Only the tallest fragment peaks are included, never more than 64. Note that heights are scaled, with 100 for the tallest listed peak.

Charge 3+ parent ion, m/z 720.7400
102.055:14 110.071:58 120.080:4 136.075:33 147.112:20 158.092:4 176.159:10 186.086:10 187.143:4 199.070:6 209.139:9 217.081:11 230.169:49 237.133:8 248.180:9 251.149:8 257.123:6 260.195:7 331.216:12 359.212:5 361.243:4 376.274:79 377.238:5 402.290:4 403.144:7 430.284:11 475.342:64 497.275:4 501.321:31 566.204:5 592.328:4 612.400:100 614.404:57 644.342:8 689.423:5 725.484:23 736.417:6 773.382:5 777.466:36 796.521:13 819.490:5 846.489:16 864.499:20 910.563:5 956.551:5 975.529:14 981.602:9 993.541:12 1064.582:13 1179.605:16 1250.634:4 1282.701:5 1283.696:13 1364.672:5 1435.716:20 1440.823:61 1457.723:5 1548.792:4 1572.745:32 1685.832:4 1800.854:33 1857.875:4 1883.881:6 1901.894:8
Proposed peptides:
1. (tmt)-TVAIYSEADANALHVK(tmt), 99%
Precursor mass error: -0.5 ppm; Share of listed intensity explained: 73%; Cleavages seen: 15 of 15; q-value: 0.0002; From protein: Propionyl-CoA carboxylase alpha chain, mitochondrial (NEMVEDRAFT_v1g171935, A7SLP5); Protein positions: 75-90; Protein's organism: Nematostella vectensis; Order not fixed by the main ion series: none
Ions assigned: 102.06 E immonium; 110.07 H immonium; 136.08 Y immonium; 158.09 int. AN-CO; 186.09 int. AN; 199.07 int. SE-H2O; 209.14 int. HV-CO; 217.08 int. SE; 230.17 tag ion; 237.13 int. HV; 251.15 int. LH; 257.12 int. ANA; 331.22 b1; 376.27 y1; 402.29 a2; 403.14 int. SEAD; 430.28 b2; 475.34 y2; 501.32 b3; 612.40 y3; 614.40 b4; 725.48 y4; 777.47 b5; 796.52 y5; 846.49 b6-H2O; 864.50 b6; 910.56 y6; 975.53 b7-H2O; 981.60 y7; 993.54 b7; 1064.58 b8; 1179.61 b9; 1250.63 b10; 1364.67 b11; 1435.72 b12; 1548.79 b13

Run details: Taxon: Nematostella vectensis. Recorded for this sample: material: decellularized mesoglea (extracellular matrix). Digestion was done with trypsin. The measurements were made on Q Exactive.